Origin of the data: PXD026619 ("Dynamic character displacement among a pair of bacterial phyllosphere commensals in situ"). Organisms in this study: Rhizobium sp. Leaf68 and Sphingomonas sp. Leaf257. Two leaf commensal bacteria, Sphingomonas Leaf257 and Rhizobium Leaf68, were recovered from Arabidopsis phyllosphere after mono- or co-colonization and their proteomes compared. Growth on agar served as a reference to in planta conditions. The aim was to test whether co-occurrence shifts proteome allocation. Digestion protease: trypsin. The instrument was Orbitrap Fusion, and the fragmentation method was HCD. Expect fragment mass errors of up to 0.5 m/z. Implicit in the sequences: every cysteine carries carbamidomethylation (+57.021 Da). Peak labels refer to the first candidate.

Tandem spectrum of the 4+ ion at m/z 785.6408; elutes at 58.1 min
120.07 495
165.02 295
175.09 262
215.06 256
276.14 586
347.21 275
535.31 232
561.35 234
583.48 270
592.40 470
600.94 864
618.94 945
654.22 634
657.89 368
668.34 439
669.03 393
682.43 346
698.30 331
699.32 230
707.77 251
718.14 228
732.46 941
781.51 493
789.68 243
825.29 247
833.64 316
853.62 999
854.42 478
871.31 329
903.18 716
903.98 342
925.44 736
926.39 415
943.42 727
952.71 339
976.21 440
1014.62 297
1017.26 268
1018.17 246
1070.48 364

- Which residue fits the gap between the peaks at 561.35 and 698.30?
  The peaks are 136.95 apart, matching histidine (H) with residue mass 137.06.

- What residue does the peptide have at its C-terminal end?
  R, that is, arginine.

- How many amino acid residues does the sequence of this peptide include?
  30 residues.

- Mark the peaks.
  175.09 = y1 | 215.06 = b2 | 347.21 = y3 | 561.35 = y5 | 618.94 = b11^2 | 657.89 = b19^3 | 668.34 = b12^2 | 698.30 = y6 | 718.14 = b13^2 | 789.68 = y15^2 | 825.29 = y16^2 | 833.64 = y24^3 | 853.62 = y17^2 | 871.31 = y25^3 | 903.18 = y18^2 | 952.71 = y19^2 | 976.21 = y28^3 | 1014.62 = y29^3 | 1017.26 = y20^2 | 1070.48 = y10

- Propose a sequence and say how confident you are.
  VDVSQIKEHAEVVGADGVHVGTVDHVDGDR
Match confidence: confident, 99%

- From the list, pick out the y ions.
  y1, y3, y5, y6, y10, y15, y16, y17, y18, y19, y20, y24, y25, y28 and y29.

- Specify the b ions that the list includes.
  b2, b11, b12, b13 and b19.